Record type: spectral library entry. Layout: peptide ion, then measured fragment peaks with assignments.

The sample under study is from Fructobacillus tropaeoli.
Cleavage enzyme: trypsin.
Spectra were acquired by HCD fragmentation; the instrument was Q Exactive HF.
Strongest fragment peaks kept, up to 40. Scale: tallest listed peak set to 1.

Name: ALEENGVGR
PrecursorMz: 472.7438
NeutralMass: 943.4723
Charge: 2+
moz: [56.0503, 60.0452, 70.0658, 72.0814, 75.0559, 83.0613, 84.0447, 84.0814, 86.0970, 101.0710, 102.0552, 110.0716, 120.0809, 129.1019, 136.0752, 138.0549, 147.0767, 147.1126, 157.1188, 157.1334, 165.1028, 175.1186, 181.0618, 185.1284, 214.0072, 214.0327, 215.1388, 226.0811, 232.1396, 243.1320, 258.1083, 303.7103, 303.7467, 328.1290, 388.2291, 402.2479, 502.2701, 517.2707, 631.3154, 760.3517]
int: [0.048, 0.061, 0.064, 0.043, 0.038, 0.037, 0.338, 0.088, 0.734, 0.118, 0.147, 0.105, 0.243, 0.040, 0.036, 0.037, 0.042, 0.046, 0.044, 1.000, 0.048, 0.090, 0.046, 0.318, 0.077, 0.316, 0.092, 0.042, 0.187, 0.042, 0.048, 0.043, 0.097, 0.038, 0.129, 0.088, 0.145, 0.067, 0.186, 0.175]
annotation: [null, null, null, "Imm-V", null, null, "Imm-E-H2O", null, "Imm-L/I", null, "Imm-E", null, null, null, null, null, null, null, null, "a2", null, "y1", null, "b2", null, null, "LE-CO internal", null, "y2", "LE internal", null, null, null, null, "y4", null, "y5", null, "y6", "y7"]
Confidence: confident

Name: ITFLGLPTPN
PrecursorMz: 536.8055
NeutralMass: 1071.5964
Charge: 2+
moz: [69.0704, 70.0658, 72.0813, 74.0605, 84.0449, 86.0969, 89.0601, 104.0531, 120.0809, 129.1022, 133.0608, 136.0756, 142.1227, 147.1121, 167.0557, 171.1128, 181.0967, 187.1434, 197.1283, 199.1080, 213.0868, 215.1395, 230.1135, 233.1642, 249.1225, 261.1588, 277.1180, 299.0614, 303.7384, 318.1837, 341.1470, 344.1966, 362.2056, 401.2182, 410.2028, 415.0350, 419.2274, 428.2140, 514.3036, 532.3105]
int: [0.037, 0.711, 0.119, 0.036, 0.034, 0.780, 0.091, 0.029, 0.255, 0.030, 0.068, 0.175, 0.040, 0.037, 0.053, 0.045, 0.037, 0.092, 0.072, 0.059, 0.129, 0.074, 1.000, 0.041, 0.036, 0.036, 0.035, 0.134, 0.066, 0.063, 0.072, 0.103, 0.038, 0.065, 0.079, 0.044, 0.046, 0.057, 0.058, 0.051]
annotation: [null, "Imm-P", null, "Imm-T", null, "Imm-L/I", null, null, "Imm-F", null, "y1", null, null, null, null, "LG internal", "PT-H2O internal", "a2", "b2-H2O", "PT internal", "y2-NH3", "b2", "y2", "FL-CO internal", "TF internal", "FL internal", null, null, null, "FLG internal", null, "b3-H2O", "b3", null, "y4-H2O", null, "TFLG internal", "y4", "b5-H2O", "b5"]
Confidence: confident